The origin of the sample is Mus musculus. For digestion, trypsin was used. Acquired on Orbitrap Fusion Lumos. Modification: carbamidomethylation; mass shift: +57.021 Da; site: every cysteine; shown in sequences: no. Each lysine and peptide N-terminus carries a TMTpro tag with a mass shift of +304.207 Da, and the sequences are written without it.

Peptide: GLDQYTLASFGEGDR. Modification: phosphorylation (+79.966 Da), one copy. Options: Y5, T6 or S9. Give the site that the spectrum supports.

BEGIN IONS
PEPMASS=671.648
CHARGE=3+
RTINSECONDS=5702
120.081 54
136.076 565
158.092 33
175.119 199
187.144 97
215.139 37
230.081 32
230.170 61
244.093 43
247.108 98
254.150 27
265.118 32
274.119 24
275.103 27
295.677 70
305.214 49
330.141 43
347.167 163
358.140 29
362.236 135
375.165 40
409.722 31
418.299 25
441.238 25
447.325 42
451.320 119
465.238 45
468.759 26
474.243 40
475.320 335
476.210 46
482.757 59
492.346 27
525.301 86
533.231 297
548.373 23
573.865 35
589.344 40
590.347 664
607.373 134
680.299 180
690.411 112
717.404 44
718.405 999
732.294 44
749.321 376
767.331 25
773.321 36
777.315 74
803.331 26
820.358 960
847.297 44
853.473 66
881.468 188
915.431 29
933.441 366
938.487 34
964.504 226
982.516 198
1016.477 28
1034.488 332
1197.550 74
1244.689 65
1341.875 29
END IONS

y7 at 847.297 and b6 at 982.516 will fit S9 but will not fit T6. A fit to y7 at 847.297, b5 at 881.468 and b6 at 982.516 is obtained with S9 and not with Y5. Result: site S9, GLDQYTLAS(+79.97)FGEGDR.

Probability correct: 0.99
Marked peaks:
120.08  immonium F
136.08  immonium Y
158.09  y1-NH3
175.12  y1
187.14  internal TL-CO
215.14  internal TL
244.09  internal DQ
247.11  internal YT-H2O
265.12  internal YT
305.21  tag ion
330.14  y3-NH3
347.17  y3
362.24  b1
375.17  y7-H3PO4^2
447.33  a2
475.32  b2
476.21  y4
533.23  y5
590.35  b3
680.30  y6
690.41  a4
718.41  b4
749.32  y7-H3PO4
820.36  y8-H3PO4
847.30  y7
853.47  a5
881.47  b5
933.44  y9-H3PO4
964.50  b6-H2O
982.52  b6
1034.49  y10-H3PO4
1197.55  y11-H3PO4